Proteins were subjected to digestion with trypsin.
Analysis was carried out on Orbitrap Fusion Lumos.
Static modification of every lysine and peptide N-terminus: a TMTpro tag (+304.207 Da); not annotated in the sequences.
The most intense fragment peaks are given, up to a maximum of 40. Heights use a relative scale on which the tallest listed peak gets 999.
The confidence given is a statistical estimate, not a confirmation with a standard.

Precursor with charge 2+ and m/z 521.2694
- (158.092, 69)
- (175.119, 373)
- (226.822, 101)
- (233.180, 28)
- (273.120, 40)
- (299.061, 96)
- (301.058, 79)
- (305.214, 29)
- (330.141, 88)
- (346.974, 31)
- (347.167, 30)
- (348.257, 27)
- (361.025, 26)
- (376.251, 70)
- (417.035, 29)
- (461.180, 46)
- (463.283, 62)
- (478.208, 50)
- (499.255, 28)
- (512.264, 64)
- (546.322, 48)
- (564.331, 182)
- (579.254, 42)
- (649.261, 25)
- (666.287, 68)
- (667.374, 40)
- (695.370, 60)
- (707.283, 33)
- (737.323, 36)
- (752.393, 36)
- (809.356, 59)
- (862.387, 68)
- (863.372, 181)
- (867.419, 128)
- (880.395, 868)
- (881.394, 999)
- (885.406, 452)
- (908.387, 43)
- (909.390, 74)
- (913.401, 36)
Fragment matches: 175.119 (y1); 347.167 (y3); 478.208 (y4); 579.254 (y5); 666.287 (y6); 376.251 (b1); 463.283 (b2); 564.331 (b3); 695.370 (b4); 752.393 (b5); 867.419 (b6); 158.092 (y1-17); 273.120 (y2-17); 330.141 (y3-17); 461.180 (y4-17); 649.261 (y6-17); 546.322 (b3-18); 348.257 (a1); 667.374 (a4); 512.264 (parent-18^2); 305.214 (tag ion)
Rank 1: ASTMGDR - 99%
Modifications: only the fixed ones; Error: -0.3 ppm; Share of listed intensity explained: 33%; Bonds covered: 6 of 6; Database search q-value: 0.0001; Order not shown by the fragments: none